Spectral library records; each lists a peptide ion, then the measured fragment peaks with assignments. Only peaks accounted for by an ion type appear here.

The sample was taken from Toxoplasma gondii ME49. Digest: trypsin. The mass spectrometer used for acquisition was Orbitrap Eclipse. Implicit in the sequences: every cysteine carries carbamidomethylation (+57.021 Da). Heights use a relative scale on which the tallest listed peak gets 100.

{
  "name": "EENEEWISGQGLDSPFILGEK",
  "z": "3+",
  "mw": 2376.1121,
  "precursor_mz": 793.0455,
  "mz": [120.081, 129.102, 130.085, 145.061, 147.112, 159.091, 186.087, 231.098, 241.082, 243.108, 244.093, 259.094, 261.160, 273.118, 330.142, 333.177, 355.125, 373.137, 402.238, 446.262, 484.170, 502.181, 559.347, 613.212, 631.223, 652.349, 706.409, 724.375, 799.288, 800.277, 803.467, 817.301, 890.497, 912.374, 913.363, 930.389, 987.525, 1005.526, 1118.613, 1157.618, 1175.634, 1447.730],
  "abundance": [17, 10, 8, 10, 15, 16, 12, 8, 13, 19, 20, 12, 10, 8, 12, 31, 24, 18, 16, 45, 23, 13, 19, 13, 16, 34, 14, 8, 18, 15, 62, 30, 53, 9, 10, 19, 11, 100, 20, 13, 62, 13],
  "annotation": ["Imm-F", "y1-H2O", "y1-NH3", "SG internal", "y1", "Imm-W", "GQ internal", "a2", "b2-H2O", "GQG internal", "EN internal", "b2", "FI internal", "SGQ internal", "SGQG internal", "y3", "b3-H2O", "b3", "y7^2+", "y4", "b4-H2O", "b4", "y5", "b5-H2O", "b5", "y12^2+", "y6", "y14^2+", "b6-H2O", "b6-NH3", "y7", "b6", "y8", "b7-H2O", "b7-NH3", "b7", "y9-H2O", "y9", "y10", "y11-H2O", "y11", "y14"]
}
Confidence: very high